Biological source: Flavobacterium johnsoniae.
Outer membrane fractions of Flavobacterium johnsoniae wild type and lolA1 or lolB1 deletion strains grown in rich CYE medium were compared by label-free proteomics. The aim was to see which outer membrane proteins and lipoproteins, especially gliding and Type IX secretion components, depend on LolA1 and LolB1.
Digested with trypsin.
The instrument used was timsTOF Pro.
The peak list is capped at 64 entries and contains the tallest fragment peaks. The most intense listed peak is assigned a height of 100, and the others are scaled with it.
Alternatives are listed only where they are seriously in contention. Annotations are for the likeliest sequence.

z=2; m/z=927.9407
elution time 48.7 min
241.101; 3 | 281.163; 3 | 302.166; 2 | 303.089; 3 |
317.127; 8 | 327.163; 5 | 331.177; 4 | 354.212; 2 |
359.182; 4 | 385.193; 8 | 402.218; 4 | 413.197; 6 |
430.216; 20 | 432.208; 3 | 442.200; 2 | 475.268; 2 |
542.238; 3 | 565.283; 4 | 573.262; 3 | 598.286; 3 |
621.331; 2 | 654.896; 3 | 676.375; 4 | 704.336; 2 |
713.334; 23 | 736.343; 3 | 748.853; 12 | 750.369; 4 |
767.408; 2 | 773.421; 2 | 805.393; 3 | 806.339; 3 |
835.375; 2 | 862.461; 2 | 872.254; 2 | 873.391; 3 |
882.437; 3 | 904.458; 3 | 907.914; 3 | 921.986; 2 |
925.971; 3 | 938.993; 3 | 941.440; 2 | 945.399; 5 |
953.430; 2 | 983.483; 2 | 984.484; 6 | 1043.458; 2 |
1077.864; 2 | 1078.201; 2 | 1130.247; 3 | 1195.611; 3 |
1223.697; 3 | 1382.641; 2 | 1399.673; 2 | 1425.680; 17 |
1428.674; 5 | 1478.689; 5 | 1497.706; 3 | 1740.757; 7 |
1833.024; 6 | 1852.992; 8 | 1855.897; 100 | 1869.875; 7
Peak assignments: 621.331: y(5), 984.484: y(8) +TFD, 1425.680: y(12), 713.334: y(12)++, 748.853: y(13)++ +A, 805.393: y(14)++ +I, 430.216: b(5), 598.286: y(10)-H2O++, 704.336: y(12)-H2O++, 1478.689: y(13)-H2O, 402.218: a(5)
Candidates, best first:
1) GGMIAPDQTTFDFLEGR, probability 0.90
Modified residues: none; Formula: C81H123N21O27S; Mass error: +2.7 ppm; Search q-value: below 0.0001; Taxon: Flavobacterium johnsoniae; Residues the ladder does not order: G1-M3, P6-T9, T10-D12, F13-R17